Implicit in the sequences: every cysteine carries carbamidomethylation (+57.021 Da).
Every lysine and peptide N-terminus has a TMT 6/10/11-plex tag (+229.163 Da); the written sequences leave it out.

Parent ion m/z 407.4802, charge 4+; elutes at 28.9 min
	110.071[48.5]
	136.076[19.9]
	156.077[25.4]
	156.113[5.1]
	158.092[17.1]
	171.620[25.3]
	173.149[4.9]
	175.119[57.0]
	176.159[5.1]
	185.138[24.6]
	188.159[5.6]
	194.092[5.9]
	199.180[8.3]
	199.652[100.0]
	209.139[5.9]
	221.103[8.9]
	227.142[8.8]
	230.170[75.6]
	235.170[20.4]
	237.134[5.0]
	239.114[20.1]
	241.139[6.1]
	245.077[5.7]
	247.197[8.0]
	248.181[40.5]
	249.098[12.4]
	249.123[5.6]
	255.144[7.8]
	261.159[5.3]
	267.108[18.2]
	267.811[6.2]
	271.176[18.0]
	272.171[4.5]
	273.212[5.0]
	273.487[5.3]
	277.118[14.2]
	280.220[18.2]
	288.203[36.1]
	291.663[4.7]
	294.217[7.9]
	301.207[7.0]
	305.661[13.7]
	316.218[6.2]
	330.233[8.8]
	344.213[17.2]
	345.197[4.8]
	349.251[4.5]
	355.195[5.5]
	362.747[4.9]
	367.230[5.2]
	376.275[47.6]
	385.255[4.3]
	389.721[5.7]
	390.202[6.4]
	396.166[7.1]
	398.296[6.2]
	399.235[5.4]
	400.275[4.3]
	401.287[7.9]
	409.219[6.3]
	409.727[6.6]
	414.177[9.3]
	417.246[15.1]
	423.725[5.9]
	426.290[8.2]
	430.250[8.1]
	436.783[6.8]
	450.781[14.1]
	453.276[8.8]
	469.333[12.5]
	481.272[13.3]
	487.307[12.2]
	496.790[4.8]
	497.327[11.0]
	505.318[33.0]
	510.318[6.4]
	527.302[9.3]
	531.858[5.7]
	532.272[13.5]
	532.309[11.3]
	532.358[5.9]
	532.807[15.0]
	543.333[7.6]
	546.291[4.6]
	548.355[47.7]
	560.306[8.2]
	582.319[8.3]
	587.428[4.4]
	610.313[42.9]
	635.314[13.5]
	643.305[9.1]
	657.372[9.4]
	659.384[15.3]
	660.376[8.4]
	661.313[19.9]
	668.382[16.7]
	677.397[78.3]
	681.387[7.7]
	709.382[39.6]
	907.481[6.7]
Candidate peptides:
1) NHEVHIYEK, probability 0.99
Precursor mass error: -0.9 ppm
Share of listed intensity explained: 29%
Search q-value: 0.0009
Observed mass: 1625.892 Da
Specificity: one end was not made by the enzyme
Residues the ladder does not order: none
Fragment matches: 110.071 imm. H, 136.076 imm. Y, 230.170 cleaved tag, 241.139 b2^2, 305.661 b3^2, 316.218 a1, 344.213 b1, 355.195 b4^2, 376.275 y1, 423.725 b5^2, 453.276 a2, 481.272 b2, 487.307 y2-H2O, 505.318 y2, 582.319 a3, 610.313 b3, 668.382 y3, 681.387 a4, 709.382 b4

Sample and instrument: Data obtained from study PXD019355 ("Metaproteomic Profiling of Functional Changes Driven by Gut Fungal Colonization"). The sample was prepared from Mus musculus. Gnotobiotic mice were colonized with a bacterial consortium, a fungal consortium, both, or kept germ-free to study how gut fungi change the host proteome. Jejunal tissue was analysed with TMT 6-plex labelling, with several samples mixed in each run. Sample details: material: jejunal tissue. Digestion of the proteins employed trypsin. Note that the data were acquired on Orbitrap Fusion Lumos with HCD fragmentation.